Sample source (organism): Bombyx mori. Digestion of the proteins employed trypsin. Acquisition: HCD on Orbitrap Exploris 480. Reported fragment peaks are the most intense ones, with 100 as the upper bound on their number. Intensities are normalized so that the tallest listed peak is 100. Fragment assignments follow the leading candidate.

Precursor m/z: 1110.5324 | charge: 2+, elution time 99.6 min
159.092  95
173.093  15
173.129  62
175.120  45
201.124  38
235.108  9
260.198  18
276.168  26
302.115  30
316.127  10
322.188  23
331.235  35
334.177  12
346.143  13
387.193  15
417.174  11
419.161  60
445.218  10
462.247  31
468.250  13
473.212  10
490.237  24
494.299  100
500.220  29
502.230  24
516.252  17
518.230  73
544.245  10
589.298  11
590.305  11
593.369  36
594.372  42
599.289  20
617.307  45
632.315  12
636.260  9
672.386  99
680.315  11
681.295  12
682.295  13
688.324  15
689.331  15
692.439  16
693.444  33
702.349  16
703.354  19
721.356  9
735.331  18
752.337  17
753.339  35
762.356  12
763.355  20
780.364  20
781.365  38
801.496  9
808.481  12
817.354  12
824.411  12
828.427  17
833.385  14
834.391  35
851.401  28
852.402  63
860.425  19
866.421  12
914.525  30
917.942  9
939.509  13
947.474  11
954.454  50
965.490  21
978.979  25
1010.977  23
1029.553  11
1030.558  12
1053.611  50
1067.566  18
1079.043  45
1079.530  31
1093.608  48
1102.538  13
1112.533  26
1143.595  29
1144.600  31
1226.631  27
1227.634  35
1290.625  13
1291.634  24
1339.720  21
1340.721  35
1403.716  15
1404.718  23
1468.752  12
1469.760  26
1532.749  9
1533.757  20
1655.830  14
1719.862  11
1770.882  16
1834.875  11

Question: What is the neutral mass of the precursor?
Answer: The m/z less the proton mass (1.00728), all multiplied by 2, is 2219.050 Da.

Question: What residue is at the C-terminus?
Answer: Arginine, i.e. R.

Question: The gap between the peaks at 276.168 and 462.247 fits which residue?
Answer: Measured gap 186.079 versus residue mass 186.079: a match to tryptophan (W).

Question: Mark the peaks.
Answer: 175.120 [y(1)], 276.168 [y(2)], 462.247 [y(3)], 672.386 [y(5)], 914.525 [y(7)], 1029.553 [y(8)], 1143.595 [y(9)], 1290.625 [y(10)], 1403.716 [y(11)], 1532.749 [y(12)], 201.124 [b(2)], 502.230 [b(4)], 817.354 [b(6)], 445.218 [y(3)-NH3], 1226.631 [y(10)-CH4SO], 1339.720 [y(11)-CH4SO], 1468.752 [y(12)-CH4SO], 851.401 [y(13)-NH3^2+], 173.129 [a(2)], 544.245 [internal DWEL], 159.092 [imm. W], 1030.558 [y(8) 13C], 1144.600 [y(9) 13C], 1227.634 [y(10)-CH4SO 13C], 1404.718 [y(11) 13C]

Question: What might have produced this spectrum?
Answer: TVWDWELM[Oxidation]NDNKPIWTR - 0.99

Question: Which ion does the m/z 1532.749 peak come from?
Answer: m/z 1532.749 is assigned as y(12), that is, the last 12 residues (ELMNDNKPIWTR), charge 1+.

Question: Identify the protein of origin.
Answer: Endoplasmin-like protein (101743498, H9U396), residues 335 to 351.

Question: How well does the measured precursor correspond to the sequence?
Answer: Calculated m/z 1110.5308 implies an error of +1.5 ppm.

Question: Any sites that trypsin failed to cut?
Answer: No site was missed.